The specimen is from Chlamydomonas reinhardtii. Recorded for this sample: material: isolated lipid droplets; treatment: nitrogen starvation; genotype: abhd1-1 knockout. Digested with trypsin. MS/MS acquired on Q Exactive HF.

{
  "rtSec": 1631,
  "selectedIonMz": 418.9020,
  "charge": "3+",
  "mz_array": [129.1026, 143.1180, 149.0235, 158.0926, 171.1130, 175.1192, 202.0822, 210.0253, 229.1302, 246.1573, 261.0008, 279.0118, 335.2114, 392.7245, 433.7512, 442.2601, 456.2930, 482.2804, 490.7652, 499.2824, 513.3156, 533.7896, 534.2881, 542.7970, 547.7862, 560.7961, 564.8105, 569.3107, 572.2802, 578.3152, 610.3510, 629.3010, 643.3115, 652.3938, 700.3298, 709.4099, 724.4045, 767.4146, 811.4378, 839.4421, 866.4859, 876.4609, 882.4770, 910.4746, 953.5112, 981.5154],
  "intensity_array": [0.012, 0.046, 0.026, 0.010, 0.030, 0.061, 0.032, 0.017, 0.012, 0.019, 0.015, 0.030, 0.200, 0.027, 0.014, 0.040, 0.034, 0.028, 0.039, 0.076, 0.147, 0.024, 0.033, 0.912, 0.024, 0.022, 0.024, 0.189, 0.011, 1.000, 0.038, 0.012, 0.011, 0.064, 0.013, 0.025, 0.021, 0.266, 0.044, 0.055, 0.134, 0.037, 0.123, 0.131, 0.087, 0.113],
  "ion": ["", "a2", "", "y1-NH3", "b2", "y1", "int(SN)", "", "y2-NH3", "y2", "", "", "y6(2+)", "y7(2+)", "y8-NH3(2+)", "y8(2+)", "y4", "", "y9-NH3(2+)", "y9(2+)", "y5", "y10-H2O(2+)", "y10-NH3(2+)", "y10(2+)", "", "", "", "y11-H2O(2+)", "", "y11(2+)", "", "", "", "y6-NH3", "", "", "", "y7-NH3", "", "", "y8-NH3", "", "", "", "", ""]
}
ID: VASNVDRGPLAR
Estimated confidence: 0.99
Competing matches: nothing close
Modified residues: none; Theoretical neutral mass: 1253.6840 Da; Explained intensity: 79%; Source protein: Putative NADH:ubiquinone oxidoreductase 17.8 kDa subunit (CHLRE_12g555150v5, Q6V505); Position in protein: 104-115; Neutral mass: 1253.684 Da